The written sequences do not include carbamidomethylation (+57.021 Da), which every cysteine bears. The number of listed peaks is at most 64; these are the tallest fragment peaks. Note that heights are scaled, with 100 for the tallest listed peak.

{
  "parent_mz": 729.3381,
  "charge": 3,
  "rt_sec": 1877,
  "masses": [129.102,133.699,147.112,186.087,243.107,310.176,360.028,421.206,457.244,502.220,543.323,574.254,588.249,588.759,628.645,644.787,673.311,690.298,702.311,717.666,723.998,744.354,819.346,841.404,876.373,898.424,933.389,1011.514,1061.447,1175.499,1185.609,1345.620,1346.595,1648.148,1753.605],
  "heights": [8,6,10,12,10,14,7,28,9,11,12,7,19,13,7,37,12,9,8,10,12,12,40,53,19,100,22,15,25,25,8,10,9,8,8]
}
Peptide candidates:
1. SREESTEGGQNLGPATDFYK (very high)
Modifications: none; Error: +0.1 ppm; Share of listed intensity explained: 81%; Bonds covered: 14 of 19; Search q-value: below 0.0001; Source protein: Yeast SEC homolog (sec-24.2, Q23368); Protein positions: 555-574; Observed mass: 2184.992 Da; Residues whose order the peaks leave open: S1-E4, S5-T6, T16-D17
Assigned peaks: 898.424 y8, 841.404 y7, 819.346 b7, 644.787 b12++, 421.206 y7++, 1175.499 b11, 1061.447 b10, 933.389 b9, 876.373 b8, 588.249 b11++, 1011.514 y9, 310.176 y2, 186.087 internal-GQ, 744.354 y6, 673.311 y5, 502.220 b4, 147.112 y1, 1345.620 b13, 243.107 b4-NH3++, 457.244 y3, 690.298 b6, 129.102 y1-H2O

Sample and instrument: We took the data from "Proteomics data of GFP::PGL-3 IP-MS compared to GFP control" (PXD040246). Organism(s): Caenorhabditis elegans. The proteins were cleaved with trypsin. Precursors were fragmented using HCD; instrument: Orbitrap Exploris 480.